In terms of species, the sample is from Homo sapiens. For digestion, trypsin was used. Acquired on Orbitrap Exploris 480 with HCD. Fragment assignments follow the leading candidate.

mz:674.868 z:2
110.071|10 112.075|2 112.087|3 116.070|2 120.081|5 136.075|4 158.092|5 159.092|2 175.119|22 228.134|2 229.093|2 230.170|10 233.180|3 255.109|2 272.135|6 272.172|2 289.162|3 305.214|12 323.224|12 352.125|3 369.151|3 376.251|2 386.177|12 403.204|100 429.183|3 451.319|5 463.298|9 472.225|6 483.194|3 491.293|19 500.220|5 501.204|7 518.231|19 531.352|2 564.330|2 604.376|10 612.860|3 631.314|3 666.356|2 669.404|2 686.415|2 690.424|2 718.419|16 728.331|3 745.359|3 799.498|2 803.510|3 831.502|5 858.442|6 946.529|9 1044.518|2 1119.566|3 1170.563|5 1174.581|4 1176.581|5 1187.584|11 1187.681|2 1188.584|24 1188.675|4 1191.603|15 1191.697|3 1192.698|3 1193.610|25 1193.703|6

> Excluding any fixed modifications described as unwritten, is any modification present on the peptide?
Modified: yes (a TMTpro tag on the N-terminus).

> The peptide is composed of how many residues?
8 amino acid residues.

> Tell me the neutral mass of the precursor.
Taking the proton mass 1.00728 off the m/z and then multiplying by 2 gives 1347.721 Da.

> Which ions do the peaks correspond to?
m/z 175.119: y1 +R
m/z 289.162: y2 +N
m/z 403.204: y3 +N
m/z 518.231: y4 +D
m/z 631.314: y5 +L
m/z 745.359: y6 +N
m/z 858.442: y7 +I
m/z 491.293: b1 +(+304.21)-W
m/z 604.376: b2 +I
m/z 718.419: b3 +N
m/z 831.502: b4 +L
m/z 946.529: b5 +D
m/z 158.092: y1-NH3
m/z 272.135: y2-NH3
m/z 386.177: y3-NH3
m/z 500.220: y4-H2O
m/z 501.204: y4-NH3
m/z 728.331: y6-NH3
m/z 463.298: a1
m/z 690.424: a3
m/z 803.510: a4
m/z 666.356: p-NH3++
m/z 228.134: int. IN
m/z 229.093: int. NN
m/z 112.087: imm R-NH3
m/z 159.092: imm W
m/z 305.214: intact tag

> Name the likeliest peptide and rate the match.
1. (+304.21)-WINLDNNR 99%

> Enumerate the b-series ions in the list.
b1, b2, b3, b4 and b5.

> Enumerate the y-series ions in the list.
y1, y2, y3, y4, y5, y6 and y7.